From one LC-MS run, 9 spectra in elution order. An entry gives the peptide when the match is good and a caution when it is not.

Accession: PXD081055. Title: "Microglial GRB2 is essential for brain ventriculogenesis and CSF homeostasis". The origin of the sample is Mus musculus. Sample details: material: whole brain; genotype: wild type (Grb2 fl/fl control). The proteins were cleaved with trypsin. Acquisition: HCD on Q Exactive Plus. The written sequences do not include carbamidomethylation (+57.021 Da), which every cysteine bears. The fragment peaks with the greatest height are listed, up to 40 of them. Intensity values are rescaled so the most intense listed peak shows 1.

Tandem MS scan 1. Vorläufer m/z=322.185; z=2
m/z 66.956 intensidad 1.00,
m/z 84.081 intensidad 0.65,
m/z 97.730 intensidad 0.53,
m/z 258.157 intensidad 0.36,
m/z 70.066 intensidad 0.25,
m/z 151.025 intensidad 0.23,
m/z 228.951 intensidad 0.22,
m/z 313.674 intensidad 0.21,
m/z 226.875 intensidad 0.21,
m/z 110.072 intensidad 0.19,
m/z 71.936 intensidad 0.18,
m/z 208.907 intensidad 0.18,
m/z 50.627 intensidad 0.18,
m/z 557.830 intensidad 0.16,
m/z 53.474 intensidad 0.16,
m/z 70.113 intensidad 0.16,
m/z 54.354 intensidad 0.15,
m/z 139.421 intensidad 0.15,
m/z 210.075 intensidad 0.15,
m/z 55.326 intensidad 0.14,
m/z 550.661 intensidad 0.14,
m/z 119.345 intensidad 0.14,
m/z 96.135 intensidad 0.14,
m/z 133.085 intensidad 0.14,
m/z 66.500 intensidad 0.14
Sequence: no reliable match

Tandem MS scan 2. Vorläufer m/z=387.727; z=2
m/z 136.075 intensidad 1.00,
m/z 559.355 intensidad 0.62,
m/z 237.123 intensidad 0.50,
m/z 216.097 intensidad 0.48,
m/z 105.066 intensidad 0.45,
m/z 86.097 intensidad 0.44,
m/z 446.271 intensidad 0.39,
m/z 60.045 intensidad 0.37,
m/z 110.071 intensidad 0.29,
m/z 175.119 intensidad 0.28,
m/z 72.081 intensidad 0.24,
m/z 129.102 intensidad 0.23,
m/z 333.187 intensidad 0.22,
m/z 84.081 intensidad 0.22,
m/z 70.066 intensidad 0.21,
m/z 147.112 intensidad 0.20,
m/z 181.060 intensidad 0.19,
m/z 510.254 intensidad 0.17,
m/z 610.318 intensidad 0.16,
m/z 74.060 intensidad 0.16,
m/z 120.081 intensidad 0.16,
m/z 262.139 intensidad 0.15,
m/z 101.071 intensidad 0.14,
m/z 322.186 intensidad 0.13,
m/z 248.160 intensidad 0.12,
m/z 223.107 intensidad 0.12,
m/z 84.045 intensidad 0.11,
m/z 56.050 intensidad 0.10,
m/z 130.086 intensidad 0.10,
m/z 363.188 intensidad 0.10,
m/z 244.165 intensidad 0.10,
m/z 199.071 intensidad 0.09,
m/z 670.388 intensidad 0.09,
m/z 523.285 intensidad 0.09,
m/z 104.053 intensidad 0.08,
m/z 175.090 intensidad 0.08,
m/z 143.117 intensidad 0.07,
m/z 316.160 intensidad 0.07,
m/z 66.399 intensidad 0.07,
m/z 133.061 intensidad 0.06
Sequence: SQLLTGR, tentative; SQLLSAR, speculative
More than one peptide fits the precursor and some of the fragments.
Ions assigned for the first candidate: 60.045 [a1], 74.060 [imm T], 84.045 [imm Q-NH3], 86.097 [imm L/I], 101.071 [imm Q], 175.119 [y1], 199.071 [b2-NH3], 216.097 [b2], 316.160 [y3-NH3], 333.187 [y3], 446.271 [y4], 559.355 [y5], 670.388 [y6-NH3]

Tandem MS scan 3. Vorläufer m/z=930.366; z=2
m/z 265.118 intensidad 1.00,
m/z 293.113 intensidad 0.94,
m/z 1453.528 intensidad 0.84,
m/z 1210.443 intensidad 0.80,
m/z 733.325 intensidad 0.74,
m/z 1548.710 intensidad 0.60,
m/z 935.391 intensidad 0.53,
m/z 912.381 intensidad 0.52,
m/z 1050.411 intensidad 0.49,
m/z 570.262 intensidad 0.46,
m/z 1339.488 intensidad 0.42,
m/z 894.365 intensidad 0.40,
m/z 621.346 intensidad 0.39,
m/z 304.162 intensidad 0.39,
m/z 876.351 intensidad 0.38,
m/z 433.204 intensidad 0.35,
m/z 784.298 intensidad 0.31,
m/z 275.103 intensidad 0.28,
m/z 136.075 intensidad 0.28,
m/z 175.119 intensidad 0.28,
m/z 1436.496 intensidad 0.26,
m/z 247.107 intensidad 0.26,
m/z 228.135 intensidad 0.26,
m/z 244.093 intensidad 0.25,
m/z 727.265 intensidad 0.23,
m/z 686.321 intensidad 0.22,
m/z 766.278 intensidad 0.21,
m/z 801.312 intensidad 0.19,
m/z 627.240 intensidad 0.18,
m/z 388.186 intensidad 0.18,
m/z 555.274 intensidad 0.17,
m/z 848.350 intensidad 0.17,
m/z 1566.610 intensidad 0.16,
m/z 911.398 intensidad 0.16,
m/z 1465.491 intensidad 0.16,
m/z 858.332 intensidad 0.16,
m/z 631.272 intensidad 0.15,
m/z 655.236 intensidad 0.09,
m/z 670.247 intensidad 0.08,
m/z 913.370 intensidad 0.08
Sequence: no peptide assigned

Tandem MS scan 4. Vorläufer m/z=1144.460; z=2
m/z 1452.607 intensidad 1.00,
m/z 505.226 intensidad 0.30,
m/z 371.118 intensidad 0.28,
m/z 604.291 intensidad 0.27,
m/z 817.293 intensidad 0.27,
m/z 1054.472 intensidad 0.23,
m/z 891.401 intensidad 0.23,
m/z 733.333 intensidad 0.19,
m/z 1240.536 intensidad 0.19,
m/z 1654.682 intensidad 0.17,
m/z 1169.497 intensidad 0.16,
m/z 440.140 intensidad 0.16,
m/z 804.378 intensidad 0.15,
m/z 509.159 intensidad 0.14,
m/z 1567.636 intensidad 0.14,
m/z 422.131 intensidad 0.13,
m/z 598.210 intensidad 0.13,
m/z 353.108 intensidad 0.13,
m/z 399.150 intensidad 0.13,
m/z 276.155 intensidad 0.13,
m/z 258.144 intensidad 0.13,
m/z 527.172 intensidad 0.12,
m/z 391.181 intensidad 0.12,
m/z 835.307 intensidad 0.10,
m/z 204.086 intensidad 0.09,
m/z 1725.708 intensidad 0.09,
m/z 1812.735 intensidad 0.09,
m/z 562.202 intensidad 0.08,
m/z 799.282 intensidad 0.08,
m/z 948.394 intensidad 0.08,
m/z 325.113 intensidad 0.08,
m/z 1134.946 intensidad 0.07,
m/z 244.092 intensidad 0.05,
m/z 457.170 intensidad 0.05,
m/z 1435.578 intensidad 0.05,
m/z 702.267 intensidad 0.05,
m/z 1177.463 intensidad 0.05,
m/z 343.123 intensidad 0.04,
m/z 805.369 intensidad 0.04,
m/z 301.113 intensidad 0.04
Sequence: no peptide assigned

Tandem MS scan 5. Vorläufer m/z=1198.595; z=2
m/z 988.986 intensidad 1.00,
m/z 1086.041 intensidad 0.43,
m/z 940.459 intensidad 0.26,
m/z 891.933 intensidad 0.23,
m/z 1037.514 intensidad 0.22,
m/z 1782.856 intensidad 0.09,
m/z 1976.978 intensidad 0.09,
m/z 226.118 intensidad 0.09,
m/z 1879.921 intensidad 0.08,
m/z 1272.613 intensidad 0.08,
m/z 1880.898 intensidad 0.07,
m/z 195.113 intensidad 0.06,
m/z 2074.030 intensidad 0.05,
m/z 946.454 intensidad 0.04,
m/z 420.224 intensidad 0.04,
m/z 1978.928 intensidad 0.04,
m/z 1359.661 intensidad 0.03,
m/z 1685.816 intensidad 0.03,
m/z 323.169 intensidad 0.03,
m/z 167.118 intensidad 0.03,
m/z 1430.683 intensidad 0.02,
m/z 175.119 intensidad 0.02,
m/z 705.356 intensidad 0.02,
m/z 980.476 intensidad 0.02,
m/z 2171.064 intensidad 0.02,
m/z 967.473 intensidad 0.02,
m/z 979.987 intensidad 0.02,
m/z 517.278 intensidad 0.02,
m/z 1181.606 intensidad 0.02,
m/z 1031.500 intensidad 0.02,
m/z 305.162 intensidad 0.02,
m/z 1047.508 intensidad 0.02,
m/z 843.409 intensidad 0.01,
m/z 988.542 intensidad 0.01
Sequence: not identified

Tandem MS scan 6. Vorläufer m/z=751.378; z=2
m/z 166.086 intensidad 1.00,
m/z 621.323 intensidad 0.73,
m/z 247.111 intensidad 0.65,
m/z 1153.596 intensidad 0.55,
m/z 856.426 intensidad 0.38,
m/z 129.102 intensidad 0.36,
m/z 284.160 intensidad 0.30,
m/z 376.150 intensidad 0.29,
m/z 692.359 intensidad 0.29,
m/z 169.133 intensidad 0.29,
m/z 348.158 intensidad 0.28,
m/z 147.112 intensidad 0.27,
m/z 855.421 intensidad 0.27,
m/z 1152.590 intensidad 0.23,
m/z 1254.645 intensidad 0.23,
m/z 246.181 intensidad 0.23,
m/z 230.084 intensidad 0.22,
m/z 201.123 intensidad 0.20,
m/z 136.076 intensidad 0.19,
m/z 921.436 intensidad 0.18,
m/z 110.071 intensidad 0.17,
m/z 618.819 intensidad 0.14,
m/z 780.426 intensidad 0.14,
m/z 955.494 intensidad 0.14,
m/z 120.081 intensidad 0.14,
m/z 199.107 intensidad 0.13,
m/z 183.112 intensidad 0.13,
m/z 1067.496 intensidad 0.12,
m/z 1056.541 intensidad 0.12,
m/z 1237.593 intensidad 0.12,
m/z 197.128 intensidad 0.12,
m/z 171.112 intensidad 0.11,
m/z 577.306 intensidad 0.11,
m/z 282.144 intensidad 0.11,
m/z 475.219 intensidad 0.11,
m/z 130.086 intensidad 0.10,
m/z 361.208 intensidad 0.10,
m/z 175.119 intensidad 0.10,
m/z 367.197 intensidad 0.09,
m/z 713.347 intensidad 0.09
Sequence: VSSGVYEPVVIESH, tentative
Ions assigned: 110.071 [imm H], 136.076 [imm Y], 577.306 [y10-H2O++], 780.426 [y7], 1153.596 [y10-H2O]

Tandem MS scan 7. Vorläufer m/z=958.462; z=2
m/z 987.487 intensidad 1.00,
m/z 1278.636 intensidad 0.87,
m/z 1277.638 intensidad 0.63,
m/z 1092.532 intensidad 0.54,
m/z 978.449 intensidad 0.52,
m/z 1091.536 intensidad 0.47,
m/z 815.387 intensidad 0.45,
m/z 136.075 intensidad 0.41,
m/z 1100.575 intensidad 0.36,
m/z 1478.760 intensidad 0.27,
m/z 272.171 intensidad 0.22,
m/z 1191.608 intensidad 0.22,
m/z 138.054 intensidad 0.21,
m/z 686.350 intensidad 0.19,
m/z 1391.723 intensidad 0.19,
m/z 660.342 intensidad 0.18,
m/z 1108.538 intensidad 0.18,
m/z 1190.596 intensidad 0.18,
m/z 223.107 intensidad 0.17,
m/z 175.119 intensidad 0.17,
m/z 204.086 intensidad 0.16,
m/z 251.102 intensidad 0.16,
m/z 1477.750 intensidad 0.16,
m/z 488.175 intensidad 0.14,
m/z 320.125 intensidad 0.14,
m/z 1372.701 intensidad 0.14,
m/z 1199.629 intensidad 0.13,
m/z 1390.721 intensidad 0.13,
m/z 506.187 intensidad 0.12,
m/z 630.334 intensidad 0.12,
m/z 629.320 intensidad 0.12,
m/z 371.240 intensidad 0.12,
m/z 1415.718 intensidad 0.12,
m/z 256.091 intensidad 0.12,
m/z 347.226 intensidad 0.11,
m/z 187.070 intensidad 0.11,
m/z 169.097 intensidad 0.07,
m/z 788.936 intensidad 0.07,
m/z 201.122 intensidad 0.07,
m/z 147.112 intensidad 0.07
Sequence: SYSYSEVLPTEGPPSFR, good
Calculated monoisotopic mass: 1914.9000 Da
Bond coverage: 7 of 16
Species: Mus musculus
Ions assigned: 136.075 [imm Y], 175.119 [y1], 223.107 [a2], 251.102 [b2], 320.125 [b3-H2O], 660.342 [y6], 987.487 [y9], 1100.575 [y10], 1199.629 [y11], 1415.718 [y13]

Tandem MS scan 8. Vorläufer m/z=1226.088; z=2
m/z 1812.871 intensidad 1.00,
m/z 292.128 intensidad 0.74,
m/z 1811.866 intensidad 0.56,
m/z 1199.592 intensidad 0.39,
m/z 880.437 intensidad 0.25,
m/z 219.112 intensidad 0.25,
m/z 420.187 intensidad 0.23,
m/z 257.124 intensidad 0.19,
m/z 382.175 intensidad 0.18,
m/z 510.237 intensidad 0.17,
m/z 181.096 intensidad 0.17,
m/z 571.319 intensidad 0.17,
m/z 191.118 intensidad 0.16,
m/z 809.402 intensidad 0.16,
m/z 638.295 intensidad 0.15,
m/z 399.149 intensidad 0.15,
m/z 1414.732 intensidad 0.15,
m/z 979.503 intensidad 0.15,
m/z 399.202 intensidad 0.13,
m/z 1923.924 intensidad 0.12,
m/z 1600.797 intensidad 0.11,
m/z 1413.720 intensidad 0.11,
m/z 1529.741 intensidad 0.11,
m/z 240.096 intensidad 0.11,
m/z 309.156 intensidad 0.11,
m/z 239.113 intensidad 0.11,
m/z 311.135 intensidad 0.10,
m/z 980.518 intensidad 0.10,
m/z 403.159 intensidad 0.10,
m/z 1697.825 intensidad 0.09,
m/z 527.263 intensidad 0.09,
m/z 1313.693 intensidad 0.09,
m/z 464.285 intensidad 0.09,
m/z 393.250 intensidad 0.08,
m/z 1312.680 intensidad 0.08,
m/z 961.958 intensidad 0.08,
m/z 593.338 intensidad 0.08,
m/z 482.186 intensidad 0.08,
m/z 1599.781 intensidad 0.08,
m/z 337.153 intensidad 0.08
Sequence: unknown
A peptide near this m/z would explain some peaks: AFYQQPDADTIGYVASEEAFVK (2+, m/z 1225.08): 219.112 [b2], 382.175 [b3], 393.250 [y3], 464.285 [y4], 510.237 [b4], 638.295 [b5], 809.402 [y7], 880.437 [y8], 979.503 [y9], 1199.592 [y11], 1312.680 [y12], 1413.720 [y13], 1599.781 [y15], 1811.866 [y17]

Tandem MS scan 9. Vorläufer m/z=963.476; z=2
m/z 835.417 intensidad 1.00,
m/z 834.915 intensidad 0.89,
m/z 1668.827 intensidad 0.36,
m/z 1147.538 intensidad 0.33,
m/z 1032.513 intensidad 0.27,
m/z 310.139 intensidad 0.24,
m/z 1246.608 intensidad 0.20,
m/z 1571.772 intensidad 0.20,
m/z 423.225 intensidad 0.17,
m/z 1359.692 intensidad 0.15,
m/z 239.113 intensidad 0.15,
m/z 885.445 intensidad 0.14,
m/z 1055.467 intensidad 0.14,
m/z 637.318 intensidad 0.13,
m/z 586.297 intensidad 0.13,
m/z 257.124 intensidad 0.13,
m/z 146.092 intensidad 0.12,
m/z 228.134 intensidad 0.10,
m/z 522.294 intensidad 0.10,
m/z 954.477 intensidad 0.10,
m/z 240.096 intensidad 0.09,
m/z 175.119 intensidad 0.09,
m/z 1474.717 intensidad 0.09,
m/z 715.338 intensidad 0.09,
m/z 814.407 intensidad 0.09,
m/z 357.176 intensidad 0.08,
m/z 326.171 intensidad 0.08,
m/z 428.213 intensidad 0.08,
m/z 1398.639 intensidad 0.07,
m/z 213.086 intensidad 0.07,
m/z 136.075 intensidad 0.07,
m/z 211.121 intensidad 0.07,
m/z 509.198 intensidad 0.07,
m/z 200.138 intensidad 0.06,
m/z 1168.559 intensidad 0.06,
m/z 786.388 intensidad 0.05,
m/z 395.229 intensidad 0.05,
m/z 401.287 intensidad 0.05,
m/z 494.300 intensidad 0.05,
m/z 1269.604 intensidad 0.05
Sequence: unknown